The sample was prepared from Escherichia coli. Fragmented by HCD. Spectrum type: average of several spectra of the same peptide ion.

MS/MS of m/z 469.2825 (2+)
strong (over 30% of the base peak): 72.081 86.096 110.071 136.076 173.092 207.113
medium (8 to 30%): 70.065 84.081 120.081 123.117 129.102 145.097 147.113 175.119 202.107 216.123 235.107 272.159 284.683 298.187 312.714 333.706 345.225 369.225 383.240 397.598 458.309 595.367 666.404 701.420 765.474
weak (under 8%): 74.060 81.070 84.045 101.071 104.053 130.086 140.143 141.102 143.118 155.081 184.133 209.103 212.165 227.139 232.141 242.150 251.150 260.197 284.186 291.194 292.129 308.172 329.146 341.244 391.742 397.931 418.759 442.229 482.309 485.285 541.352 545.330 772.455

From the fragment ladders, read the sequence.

The precursor appears at m/z 469.2825 with charge 2+; its neutral mass is 936.550 Da.

y ladder, starting at 19.018 for water plus a proton, read from the C-terminus:
y1 175.119: +156.101 = R
y2 232.141: +57.022 = G
y3 345.225: +113.084 = L/I
y4 458.309: +113.084 = L/I
y5 595.367: +137.058 = H
y6 666.404: +71.037 = A
y7 765.474: +99.070 = V
Gap from the last y ion to MH+: 172.08 = a gap consistent with A + T

Reading from the N-terminal end, the b series starts at a proton (1.007):
b2 173.092: +172.085 = a gap consistent with A + T
b3 272.159: +99.067 = V

That gives (172.085 Da)VAHLLGR; these steps do not settle the rest. Any L could be I.

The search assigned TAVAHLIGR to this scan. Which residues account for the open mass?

172.085: TA, 172.085 by calculation
Calculated mass 936.550 Da; observed 936.550 Da.

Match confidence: firm
Marked peaks:
m/z 175.12: y1
m/z 232.14: y2
m/z 345.23: y3
m/z 458.31: y4
m/z 595.37: y5
m/z 298.19: y5²⁺
m/z 666.40: y6
m/z 333.71: y6²⁺
m/z 765.47: y7
m/z 383.24: y7²⁺
m/z 418.76: y8²⁺
m/z 173.09: b2
m/z 272.16: b3
m/z 155.08: b2-H2O
m/z 74.06: a1
m/z 145.10: a2
m/z 209.10: internal-AH
m/z 242.15: internal-AVA
m/z 251.15: internal-HL
m/z 308.17: internal-VAH
m/z 72.08: imm. V
m/z 86.10: imm. L/I
m/z 110.07: imm. H